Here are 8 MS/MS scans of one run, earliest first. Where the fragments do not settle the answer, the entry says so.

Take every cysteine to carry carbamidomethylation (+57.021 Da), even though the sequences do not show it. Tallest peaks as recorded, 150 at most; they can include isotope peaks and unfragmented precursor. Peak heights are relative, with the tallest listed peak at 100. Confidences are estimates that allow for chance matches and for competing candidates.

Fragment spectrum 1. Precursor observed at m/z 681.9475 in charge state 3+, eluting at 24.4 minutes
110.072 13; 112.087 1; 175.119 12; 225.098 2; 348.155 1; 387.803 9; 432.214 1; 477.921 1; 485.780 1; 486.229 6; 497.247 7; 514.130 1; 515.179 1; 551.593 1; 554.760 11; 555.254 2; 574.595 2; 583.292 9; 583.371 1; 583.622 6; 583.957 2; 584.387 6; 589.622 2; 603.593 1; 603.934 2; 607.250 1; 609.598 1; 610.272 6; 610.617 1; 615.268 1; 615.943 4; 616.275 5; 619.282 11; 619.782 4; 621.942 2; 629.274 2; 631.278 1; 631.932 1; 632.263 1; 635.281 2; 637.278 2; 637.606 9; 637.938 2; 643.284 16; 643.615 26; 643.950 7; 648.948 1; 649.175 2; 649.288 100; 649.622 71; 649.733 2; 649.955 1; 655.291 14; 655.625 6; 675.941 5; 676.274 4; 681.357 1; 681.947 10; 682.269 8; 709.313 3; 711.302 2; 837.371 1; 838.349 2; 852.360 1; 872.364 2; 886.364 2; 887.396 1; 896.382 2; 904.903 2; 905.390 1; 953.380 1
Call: HSGSRS[+79.9663]DEDRYQNGAER [0.80]; alternatively HSGS[+79.9663]RSDEDRYQNGAER [0.20]
Protein's organism: Homo sapiens
Peak annotations, taking the likeliest candidate: [(110.072, "immonium H"), (112.087, "immonium R-NH3"), (175.119, "y1"), (225.098, "b2"), (497.247, "y8^2"), (554.760, "y9^2"), (607.250, "y15^3"), (610.272, "y10-H2O^2"), (619.282, "y10^2"), (619.782, "y10^2 13C"), (649.288, "prec-H3PO4^3"), (649.622, "prec-H3PO4^3 13C"), (649.955, "prec-H3PO4^3 13C2"), (675.941, "prec-H2O^3"), (676.274, "prec-H2O^3 13C"), (681.947, "prec^3"), (711.302, "y12-H3PO4^2"), (838.349, "y13^2"), (886.364, "b16-H3PO4^2"), (904.903, "y16-H3PO4^2"), (953.380, "b9-H3PO4")]

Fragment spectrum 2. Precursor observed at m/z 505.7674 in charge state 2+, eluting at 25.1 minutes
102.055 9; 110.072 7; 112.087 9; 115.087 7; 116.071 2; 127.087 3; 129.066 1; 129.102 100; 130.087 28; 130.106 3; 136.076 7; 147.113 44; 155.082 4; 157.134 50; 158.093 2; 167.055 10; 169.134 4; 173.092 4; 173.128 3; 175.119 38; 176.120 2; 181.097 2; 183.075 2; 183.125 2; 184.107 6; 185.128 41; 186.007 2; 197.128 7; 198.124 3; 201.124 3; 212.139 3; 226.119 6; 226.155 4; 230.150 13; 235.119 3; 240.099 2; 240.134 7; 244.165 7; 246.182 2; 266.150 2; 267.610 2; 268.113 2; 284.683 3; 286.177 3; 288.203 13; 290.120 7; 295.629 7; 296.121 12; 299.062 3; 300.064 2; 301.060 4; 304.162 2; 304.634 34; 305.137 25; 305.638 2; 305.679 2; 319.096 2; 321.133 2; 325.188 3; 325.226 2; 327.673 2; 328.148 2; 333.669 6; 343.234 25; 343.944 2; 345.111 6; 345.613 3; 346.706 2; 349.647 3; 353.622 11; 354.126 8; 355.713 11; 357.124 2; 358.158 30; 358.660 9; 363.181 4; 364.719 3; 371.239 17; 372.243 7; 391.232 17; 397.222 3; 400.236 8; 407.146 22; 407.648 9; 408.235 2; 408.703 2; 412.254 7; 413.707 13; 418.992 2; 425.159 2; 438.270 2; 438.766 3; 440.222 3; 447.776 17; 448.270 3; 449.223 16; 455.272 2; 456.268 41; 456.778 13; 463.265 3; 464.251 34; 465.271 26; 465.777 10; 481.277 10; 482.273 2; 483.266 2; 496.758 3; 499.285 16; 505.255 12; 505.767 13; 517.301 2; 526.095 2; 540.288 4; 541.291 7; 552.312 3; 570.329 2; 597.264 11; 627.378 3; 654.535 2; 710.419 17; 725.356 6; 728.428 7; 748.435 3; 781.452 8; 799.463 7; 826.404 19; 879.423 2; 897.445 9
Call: LATKSS[+79.9663]PVK [0.85]; alternatively LATKS[+79.9663]SPVK [0.15]
Intensity explained: 40%
Protein's organism: Homo sapiens
Peak annotations, taking the likeliest candidate: [(129.102, "y1-H2O"), (130.087, "y1-NH3"), (130.106, "y1-H2O 13C"), (147.113, "y1"), (157.134, "a2"), (185.128, "b2"), (246.182, "y2"), (286.177, "b3"), (325.226, "y3-H2O"), (343.234, "y3"), (363.181, "y6^2"), (364.719, "y7-H3PO4^2"), (400.236, "y8-H3PO4^2"), (412.254, "y4-H3PO4"), (413.707, "y7^2"), (440.222, "y8-H2O^2"), (449.223, "y8^2"), (456.778, "prec-H3PO4^2"), (496.758, "prec-H2O^2"), (499.285, "y5-H3PO4"), (505.767, "prec^2"), (570.329, "b6-H3PO4"), (597.264, "y5"), (627.378, "y6-H3PO4"), (725.356, "y6"), (728.428, "y7-H3PO4"), (799.463, "y8-H3PO4"), (826.404, "y7"), (879.423, "y8-H2O"), (897.445, "y8")]

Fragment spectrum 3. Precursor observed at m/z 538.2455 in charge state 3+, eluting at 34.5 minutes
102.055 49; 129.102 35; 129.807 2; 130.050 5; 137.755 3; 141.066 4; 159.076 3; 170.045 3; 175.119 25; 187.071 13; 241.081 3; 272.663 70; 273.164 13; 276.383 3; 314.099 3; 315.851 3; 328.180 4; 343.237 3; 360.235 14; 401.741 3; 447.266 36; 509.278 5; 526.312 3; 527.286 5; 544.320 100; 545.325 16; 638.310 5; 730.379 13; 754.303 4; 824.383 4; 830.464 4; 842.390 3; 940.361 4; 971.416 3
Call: KLTS[+79.9663]DEEGEPSGKR [0.90]; alternatively KLT[+79.9663]SDEEGEPSGKR [0.05]
Intensity explained: 81%
Protein's organism: Homo sapiens
Peak annotations, taking the likeliest candidate: [(102.055, "immonium E"), (159.076, "internal EG-CO"), (175.119, "y1"), (187.071, "internal EG"), (272.663, "y5^2"), (273.164, "y5^2 13C"), (328.180, "y6-H2O^2"), (343.237, "b3"), (360.235, "y3"), (447.266, "y4"), (526.312, "y5-H2O"), (527.286, "b5-H3PO4"), (544.320, "y5"), (545.325, "y5 13C"), (730.379, "y7"), (754.303, "b6"), (842.390, "b8-H3PO4"), (940.361, "b8")]

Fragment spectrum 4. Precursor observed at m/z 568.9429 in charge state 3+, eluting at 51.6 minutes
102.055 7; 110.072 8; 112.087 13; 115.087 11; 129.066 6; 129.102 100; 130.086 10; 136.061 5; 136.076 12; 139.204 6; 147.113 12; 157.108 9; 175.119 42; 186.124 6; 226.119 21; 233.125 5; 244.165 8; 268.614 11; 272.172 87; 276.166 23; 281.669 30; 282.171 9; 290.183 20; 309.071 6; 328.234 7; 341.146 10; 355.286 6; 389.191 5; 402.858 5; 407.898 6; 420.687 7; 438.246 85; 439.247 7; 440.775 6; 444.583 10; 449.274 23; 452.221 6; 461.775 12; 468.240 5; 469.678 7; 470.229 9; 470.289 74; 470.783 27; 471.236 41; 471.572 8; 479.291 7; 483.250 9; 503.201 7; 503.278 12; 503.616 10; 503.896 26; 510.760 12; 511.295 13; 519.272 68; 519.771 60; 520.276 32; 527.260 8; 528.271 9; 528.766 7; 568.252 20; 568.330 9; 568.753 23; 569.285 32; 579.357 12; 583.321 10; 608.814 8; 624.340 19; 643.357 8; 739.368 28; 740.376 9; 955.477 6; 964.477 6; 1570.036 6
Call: KAKPAM[+15.9949]PQDSVPS[+79.9663]PR [0.99]
Intensity explained: 28%
Protein's organism: Homo sapiens
Peak annotations: [(112.087, "immonium R-NH3"), (157.108, "y1-H2O"), (175.119, "y1"), (268.614, "y4^2"), (272.172, "y2"), (328.234, "b3"), (341.146, "internal PQD"), (438.246, "y4-H3PO4"), (439.247, "y4-H3PO4 13C"), (483.250, "b9-H2O^2"), (527.260, "b10-NH3^2"), (579.357, "b6-CH4SO"), (624.340, "y6-H3PO4"), (643.357, "b6"), (739.368, "y7-H3PO4"), (740.376, "y7-H3PO4 13C"), (964.477, "y9-H3PO4")]

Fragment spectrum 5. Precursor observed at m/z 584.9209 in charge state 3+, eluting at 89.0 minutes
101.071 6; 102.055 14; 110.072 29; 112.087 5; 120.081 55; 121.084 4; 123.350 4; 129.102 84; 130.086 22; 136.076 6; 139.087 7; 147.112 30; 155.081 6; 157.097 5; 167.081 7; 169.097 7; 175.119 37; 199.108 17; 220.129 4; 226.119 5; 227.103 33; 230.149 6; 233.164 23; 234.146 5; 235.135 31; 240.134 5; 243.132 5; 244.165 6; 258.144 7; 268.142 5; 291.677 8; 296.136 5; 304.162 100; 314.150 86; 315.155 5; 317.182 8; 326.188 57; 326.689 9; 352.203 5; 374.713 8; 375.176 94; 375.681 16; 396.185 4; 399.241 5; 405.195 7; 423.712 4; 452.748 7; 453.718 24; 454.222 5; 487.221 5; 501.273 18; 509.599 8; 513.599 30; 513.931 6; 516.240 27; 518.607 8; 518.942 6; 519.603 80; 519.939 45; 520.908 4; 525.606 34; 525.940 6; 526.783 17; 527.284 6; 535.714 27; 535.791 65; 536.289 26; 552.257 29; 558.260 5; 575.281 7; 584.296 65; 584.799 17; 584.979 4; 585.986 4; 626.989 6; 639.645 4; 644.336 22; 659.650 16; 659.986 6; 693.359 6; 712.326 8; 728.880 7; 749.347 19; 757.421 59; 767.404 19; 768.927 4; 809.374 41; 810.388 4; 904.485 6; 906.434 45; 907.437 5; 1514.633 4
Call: RRSS[+79.9663]LS[+79.9663]PPSSAYER [0.60]; alternatively RRS[+79.9663]SLS[+79.9663]PPSSAYER [0.35]
Protein's organism: Homo sapiens
Peak annotations, taking the likeliest candidate: [(102.055, "immonium E"), (112.087, "immonium R-NH3"), (136.076, "immonium Y"), (175.119, "y1"), (235.135, "b4-H3PO4^2"), (291.677, "b5-H3PO4^2"), (304.162, "y2"), (375.176, "b6-H3PO4^2"), (375.681, "b6-H3PO4^2 13C"), (396.185, "y7-H2O^2"), (405.195, "y7^2"), (453.718, "y8^2"), (454.222, "y8^2 13C"), (552.257, "prec-H3PO4^3"), (712.326, "y6"), (749.347, "b6-H3PO4"), (809.374, "y7"), (906.434, "y8"), (907.437, "y8 13C")]

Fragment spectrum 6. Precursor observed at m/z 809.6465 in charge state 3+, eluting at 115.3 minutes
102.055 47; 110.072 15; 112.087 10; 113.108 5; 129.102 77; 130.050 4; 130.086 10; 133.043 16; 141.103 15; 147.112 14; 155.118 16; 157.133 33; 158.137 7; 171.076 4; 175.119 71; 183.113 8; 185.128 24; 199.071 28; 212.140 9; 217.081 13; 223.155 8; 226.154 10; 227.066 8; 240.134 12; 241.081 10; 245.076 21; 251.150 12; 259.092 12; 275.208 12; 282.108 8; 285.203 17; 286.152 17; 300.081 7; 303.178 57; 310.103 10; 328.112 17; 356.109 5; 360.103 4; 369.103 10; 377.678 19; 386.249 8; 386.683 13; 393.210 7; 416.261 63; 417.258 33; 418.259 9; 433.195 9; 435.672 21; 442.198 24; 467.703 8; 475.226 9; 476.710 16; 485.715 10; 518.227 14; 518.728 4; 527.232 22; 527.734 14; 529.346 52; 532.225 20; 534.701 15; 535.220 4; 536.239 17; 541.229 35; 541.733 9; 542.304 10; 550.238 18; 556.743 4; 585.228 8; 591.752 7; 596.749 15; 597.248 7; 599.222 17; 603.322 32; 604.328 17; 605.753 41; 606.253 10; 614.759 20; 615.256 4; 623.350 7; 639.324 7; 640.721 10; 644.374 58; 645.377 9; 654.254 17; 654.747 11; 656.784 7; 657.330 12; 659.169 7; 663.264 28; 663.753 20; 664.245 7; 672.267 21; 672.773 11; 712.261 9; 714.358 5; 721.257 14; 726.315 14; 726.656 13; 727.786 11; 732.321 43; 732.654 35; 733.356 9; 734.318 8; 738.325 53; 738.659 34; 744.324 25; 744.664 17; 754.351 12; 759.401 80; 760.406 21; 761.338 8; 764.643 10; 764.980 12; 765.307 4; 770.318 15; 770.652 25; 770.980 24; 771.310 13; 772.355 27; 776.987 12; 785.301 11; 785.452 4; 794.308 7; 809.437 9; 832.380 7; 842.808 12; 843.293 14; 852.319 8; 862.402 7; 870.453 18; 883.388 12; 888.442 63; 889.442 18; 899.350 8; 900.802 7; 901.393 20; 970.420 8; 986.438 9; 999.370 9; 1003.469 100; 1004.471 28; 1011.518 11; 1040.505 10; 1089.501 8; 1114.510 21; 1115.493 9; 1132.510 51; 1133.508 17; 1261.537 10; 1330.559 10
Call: RKTSS[+79.9663]DDES[+79.9663]EEDEDDLLQR [0.50]; alternatively RKTS[+79.9663]SDDES[+79.9663]EEDEDDLLQR [0.45]
Protein's organism: Homo sapiens
Peak annotations, taking the likeliest candidate: [(102.055, "immonium E"), (112.087, "immonium R-NH3"), (175.119, "y1"), (217.081, "internal DE-CO"), (227.066, "internal DE-H2O"), (241.081, "internal EE-H2O"), (245.076, "internal DE"), (259.092, "internal EE"), (285.203, "b2"), (286.152, "y2-NH3"), (303.178, "y2"), (360.103, "internal DDE"), (386.249, "b3"), (386.683, "b7-H3PO4^2"), (416.261, "y3"), (435.672, "b7^2"), (529.346, "y4"), (534.701, "b9-H3PO4^2"), (542.304, "b5-H3PO4"), (599.222, "b10-H3PO4^2"), (644.374, "y5"), (645.377, "y5 13C"), (657.330, "b6-H3PO4"), (721.257, "b12-H3PO4^2"), (759.401, "y6"), (760.406, "y6 13C"), (772.355, "b7-H3PO4"), (776.987, "prec-H3PO4^3"), (843.293, "b14-H3PO4^2"), (852.319, "b7-H2O"), (888.442, "y7"), (889.442, "y7 13C"), (900.802, "b15-H3PO4^2"), (901.393, "b8-H3PO4"), (986.438, "y8-NH3"), (999.370, "b8"), (1003.469, "y8"), (1004.471, "y8 13C"), (1114.510, "y9-H2O"), (1115.493, "y9-NH3"), (1132.510, "y9"), (1133.508, "y9 13C")]

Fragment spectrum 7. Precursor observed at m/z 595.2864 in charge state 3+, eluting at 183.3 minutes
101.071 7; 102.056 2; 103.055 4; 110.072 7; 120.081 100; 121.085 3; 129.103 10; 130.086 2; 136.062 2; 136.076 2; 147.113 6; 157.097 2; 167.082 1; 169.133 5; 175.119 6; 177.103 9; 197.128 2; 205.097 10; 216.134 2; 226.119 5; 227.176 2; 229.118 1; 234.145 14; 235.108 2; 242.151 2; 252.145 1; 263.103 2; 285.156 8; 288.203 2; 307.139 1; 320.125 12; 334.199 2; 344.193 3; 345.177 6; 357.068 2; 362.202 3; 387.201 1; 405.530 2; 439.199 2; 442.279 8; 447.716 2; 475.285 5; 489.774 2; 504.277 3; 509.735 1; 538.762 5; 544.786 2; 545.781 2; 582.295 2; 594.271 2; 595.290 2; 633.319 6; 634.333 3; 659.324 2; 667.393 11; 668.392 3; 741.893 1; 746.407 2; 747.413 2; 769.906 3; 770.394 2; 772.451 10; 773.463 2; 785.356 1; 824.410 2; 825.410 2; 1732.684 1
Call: FGDFLQHS[+79.9663]PSILQSK [0.99]
Intensity explained: 67%
Protein's organism: Homo sapiens
Peak annotations: [(101.071, "immonium Q"), (110.072, "immonium H"), (120.081, "immonium F"), (121.085, "immonium F 13C"), (129.103, "y1-H2O"), (130.086, "y1-NH3"), (147.113, "y1"), (177.103, "a2"), (205.097, "b2"), (216.134, "y2-H2O"), (227.176, "internal IL"), (234.145, "y2"), (235.108, "internal DF-CO"), (242.151, "internal LQ"), (263.103, "internal DF"), (320.125, "b3"), (344.193, "y3-H2O"), (345.177, "y3-NH3"), (362.202, "y3"), (475.285, "y4"), (489.774, "y9-H3PO4^2"), (538.762, "y9^2"), (659.324, "y11^2"), (769.906, "y14-H3PO4^2"), (770.394, "b14-H3PO4^2"), (772.451, "y7")]

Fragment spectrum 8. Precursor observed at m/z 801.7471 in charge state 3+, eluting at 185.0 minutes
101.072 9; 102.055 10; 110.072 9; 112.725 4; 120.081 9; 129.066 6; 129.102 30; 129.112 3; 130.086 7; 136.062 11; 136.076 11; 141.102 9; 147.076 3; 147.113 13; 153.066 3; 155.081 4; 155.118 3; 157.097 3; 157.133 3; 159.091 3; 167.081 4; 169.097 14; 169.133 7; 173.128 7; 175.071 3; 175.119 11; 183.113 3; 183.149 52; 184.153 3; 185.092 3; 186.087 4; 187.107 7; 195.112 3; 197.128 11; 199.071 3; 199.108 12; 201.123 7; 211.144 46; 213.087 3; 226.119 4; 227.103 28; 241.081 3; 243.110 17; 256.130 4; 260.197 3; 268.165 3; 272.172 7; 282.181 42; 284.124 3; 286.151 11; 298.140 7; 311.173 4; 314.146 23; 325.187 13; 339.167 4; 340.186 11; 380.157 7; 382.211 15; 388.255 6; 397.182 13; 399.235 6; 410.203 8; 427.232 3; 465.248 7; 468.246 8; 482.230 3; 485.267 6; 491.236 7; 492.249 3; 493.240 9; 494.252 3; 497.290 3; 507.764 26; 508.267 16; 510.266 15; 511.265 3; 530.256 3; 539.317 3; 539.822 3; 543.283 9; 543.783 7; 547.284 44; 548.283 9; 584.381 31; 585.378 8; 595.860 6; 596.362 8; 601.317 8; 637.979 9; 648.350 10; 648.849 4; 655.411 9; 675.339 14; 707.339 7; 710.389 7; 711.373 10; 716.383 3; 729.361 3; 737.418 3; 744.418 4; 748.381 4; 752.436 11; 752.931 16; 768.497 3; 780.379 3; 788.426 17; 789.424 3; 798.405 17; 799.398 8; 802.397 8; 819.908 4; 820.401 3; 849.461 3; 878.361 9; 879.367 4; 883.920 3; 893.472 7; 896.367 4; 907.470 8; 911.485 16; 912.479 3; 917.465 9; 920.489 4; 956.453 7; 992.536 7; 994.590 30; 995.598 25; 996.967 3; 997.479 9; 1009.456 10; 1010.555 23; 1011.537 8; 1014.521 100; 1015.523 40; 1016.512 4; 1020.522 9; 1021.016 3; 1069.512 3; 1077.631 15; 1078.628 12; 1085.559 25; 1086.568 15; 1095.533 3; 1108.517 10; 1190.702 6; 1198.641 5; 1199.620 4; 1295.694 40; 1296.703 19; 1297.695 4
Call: SSVKT[+79.9663]PESIVPIAPELQPSTSR [0.80]; alternatively S[+79.9663]SVKTPESIVPIAPELQPSTSR [0.10]
Protein's organism: Homo sapiens
Peak annotations, taking the likeliest candidate: [(101.072, "immonium Q"), (102.055, "immonium E"), (129.112, "immonium R"), (147.076, "a2"), (175.071, "b2"), (175.119, "y1"), (256.130, "b3-H2O"), (282.181, "internal PIA"), (298.140, "internal APE"), (340.186, "internal PEL"), (468.246, "internal PELQ"), (485.267, "b5-H3PO4"), (507.764, "y9^2"), (508.267, "y9^2 13C"), (530.256, "y5-NH3"), (543.283, "y10^2"), (543.783, "y10^2 13C"), (547.284, "y5"), (548.283, "y5 13C"), (648.350, "y12^2"), (648.849, "y12^2 13C"), (675.339, "y6"), (711.373, "b7-H3PO4"), (788.426, "y7"), (789.424, "y7 13C"), (798.405, "b8-H3PO4"), (799.398, "b15-H2O^2"), (878.361, "b8-H2O"), (879.367, "b8-H2O 13C"), (896.367, "b8"), (911.485, "b9-H3PO4"), (917.465, "y8"), (1009.456, "b9"), (1010.555, "b10-H3PO4"), (1014.521, "y9"), (1015.523, "y9 13C"), (1085.559, "y10"), (1086.568, "y10 13C"), (1108.517, "b10"), (1198.641, "y11"), (1295.694, "y12"), (1296.703, "y12 13C"), (1297.695, "y12 13C2")]

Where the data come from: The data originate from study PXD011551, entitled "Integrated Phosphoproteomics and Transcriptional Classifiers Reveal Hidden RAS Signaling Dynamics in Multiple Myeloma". The material is from Homo sapiens. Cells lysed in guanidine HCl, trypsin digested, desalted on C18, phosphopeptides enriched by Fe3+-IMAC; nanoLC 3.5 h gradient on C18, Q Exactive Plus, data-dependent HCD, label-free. Experimental condition: health: multiple myeloma; strain: AMO-1; extract: phosphopeptide enrichment (Fe3+-IMAC). The protease used was trypsin. MS/MS on Q Exactive Plus, fragmentation by HCD.